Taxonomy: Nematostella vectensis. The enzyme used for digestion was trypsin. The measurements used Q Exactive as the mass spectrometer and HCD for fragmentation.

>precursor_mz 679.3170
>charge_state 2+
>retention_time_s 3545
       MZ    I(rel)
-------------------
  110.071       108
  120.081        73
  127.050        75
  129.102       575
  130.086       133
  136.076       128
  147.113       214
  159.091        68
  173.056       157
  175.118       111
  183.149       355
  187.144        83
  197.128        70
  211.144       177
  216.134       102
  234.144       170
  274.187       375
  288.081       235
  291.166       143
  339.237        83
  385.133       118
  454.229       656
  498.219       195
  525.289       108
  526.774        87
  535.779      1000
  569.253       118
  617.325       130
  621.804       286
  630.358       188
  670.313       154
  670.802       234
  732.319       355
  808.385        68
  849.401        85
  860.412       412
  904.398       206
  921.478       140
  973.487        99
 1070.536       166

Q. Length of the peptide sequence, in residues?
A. Number of residues: 12.

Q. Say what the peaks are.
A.
mz,ion
535.779,y9++
454.229,y4
129.102,y1-H2O
860.412,y7
183.149,int(PI-CO)
732.319,y6
621.804,y11++
288.081,b3
670.802,precursor-NH3++
147.113,y1
904.398,b8
498.219,b5
211.144,int(PI)
234.144,y2
1070.536,y9
173.056,b2
670.313,precursor-H2O++
291.166,y3
130.086,y1-NH3
617.325,int(PIKYD)
136.076,imm Y
569.253,y5
385.133,b4
216.134,y2-H2O
973.487,y8
526.774,y9-H2O++
339.237,int(PIK)

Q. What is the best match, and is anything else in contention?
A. N(deam)GDPIKYDYGSK, near certain, 99%